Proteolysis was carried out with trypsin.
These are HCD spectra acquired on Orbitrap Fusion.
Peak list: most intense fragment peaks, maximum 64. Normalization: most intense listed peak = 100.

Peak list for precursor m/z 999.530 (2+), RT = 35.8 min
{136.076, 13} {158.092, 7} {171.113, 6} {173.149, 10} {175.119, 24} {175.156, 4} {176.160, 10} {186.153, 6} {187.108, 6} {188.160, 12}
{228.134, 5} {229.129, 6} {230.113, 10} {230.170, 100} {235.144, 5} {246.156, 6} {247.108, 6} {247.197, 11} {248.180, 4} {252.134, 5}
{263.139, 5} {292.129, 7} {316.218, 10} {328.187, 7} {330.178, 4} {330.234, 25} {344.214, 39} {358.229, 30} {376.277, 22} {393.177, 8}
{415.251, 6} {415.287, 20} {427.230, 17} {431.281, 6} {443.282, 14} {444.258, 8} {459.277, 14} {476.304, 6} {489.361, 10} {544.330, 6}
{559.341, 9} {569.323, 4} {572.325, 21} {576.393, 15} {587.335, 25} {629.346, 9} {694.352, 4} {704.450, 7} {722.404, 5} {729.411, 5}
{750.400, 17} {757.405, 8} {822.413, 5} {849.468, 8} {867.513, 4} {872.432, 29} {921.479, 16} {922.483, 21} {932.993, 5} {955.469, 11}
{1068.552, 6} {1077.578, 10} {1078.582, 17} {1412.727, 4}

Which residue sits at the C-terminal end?
Arginine, symbol R.

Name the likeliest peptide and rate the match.
[TMT6plex]-QTQYVLDVQYSPTAR
Probability correct: 0.99

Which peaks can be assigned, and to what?
136.08 [Imm-Y], 158.09 [y1-17], 175.12 [y1], 229.13 [y2-17], 230.17 [cleaved tag], 246.16 [y2], 328.19 [int VLD], 330.18 [y3-17], 330.23 [a1], 358.23 [b1], 393.18 [int TQY], 427.23 [y4-17], 431.28 [a2], 444.26 [y4], 459.28 [b2], 559.34 [a3], 569.32 [b3-18], 587.34 [b3], 694.35 [y6], 722.40 [a4], 750.40 [b4], 822.41 [y7], 849.47 [b5], 921.48 [y8], 1077.58 [b7]
Another precursor seems to contribute: [TMT6plex]-NVEGQDM[Oxidation]LYQSLK[TMT6plex], charge 2, m/z 1000.03; its peaks: 376.28 [y1], 443.28 [b2], 489.36 [y2], 572.33 [b3], 576.39 [y3], 629.35 [b4], 704.45 [y4], 757.41 [b5], 867.51 [y5], 872.43 [b6]